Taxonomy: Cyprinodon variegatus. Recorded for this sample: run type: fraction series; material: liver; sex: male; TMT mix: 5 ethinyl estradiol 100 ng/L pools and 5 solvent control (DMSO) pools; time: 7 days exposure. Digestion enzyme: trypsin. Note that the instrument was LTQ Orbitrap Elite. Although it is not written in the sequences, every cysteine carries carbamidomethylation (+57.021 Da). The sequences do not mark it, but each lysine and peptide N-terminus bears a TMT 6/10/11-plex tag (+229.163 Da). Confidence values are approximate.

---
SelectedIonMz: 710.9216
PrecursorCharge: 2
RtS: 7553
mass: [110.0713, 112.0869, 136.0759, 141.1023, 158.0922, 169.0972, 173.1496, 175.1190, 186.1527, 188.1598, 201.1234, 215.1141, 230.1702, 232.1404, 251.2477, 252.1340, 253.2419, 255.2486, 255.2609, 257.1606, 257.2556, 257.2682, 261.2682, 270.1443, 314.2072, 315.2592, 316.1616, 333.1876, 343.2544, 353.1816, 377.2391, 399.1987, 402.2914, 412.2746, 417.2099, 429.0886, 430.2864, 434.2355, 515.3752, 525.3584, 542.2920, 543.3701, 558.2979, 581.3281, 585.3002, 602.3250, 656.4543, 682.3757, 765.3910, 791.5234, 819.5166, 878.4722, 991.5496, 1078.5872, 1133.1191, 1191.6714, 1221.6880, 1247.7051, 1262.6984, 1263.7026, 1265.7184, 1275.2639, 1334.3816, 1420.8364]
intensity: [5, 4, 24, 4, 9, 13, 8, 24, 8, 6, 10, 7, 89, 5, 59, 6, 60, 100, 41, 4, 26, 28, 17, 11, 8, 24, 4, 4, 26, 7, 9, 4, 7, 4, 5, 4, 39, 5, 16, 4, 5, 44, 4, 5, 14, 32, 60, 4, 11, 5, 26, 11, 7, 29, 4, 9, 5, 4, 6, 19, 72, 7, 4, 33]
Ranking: {"LSILYPATTGR": 0.90, "LSLLYPATTGR": 0.10}
Molecular formula: C62[13C]4H110N15[15N]O18; Monoisotopic mass: 1419.8289 Da; Mass error: -0.1 ppm; Matched intensity: 52%; Order taken from the database: P6-A7
Assignments (best match): imm R-NH3 = 112.0869, imm Y = 136.0759, y1-NH3 = 158.0922, y1 = 175.1190, y2-NH3 = 215.1141, intact tag = 230.1702, y2 = 232.1404, internal PAT-H2O = 252.1340, internal PAT = 270.1443, internal SIL = 314.2072, a1 = 315.2592, y3-NH3 = 316.1616, y3 = 333.1876, b1 = 343.2544, a2 = 402.2914, b2-H2O = 412.2746, y4-NH3 = 417.2099, b2 = 430.2864, y4 = 434.2355, a3 = 515.3752, b3-H2O = 525.3584, b3 = 543.3701, y6-NH3 = 585.3002, y6 = 602.3250, b4 = 656.4543, y7 = 765.3910, a5 = 791.5234, b5 = 819.5166, y8 = 878.4722, y9 = 991.5496, y10 = 1078.5872, precursor = 1420.8364